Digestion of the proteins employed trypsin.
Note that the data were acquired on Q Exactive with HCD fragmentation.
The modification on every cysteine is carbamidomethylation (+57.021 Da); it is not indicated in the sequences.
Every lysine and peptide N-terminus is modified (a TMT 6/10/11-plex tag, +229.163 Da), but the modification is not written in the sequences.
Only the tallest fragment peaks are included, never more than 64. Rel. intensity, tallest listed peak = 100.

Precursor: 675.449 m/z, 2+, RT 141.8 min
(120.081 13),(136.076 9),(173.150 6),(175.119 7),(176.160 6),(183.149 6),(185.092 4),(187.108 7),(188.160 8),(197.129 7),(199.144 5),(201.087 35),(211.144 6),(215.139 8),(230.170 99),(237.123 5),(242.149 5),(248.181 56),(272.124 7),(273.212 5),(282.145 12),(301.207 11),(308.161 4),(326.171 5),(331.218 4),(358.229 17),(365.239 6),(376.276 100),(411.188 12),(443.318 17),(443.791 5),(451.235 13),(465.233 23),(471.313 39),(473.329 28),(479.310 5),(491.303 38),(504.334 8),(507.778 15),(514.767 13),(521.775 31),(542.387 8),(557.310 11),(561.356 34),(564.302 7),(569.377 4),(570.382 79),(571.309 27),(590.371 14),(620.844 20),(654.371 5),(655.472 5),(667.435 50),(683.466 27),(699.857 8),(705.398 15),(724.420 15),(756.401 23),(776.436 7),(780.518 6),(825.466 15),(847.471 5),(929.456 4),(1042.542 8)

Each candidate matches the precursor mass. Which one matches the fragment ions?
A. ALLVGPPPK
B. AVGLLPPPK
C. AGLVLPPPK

C, namely AGLVLPPPK.

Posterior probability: 99%
Marked peaks:
230.17 → cleaved tag
273.21 → a1
301.21 → b1
358.23 → b2
376.28 → y1
443.32 → a3
471.31 → b3
473.33 → y2
542.39 → a4
570.38 → b4
655.47 → a5
667.44 → y4
683.47 → b5
780.52 → b6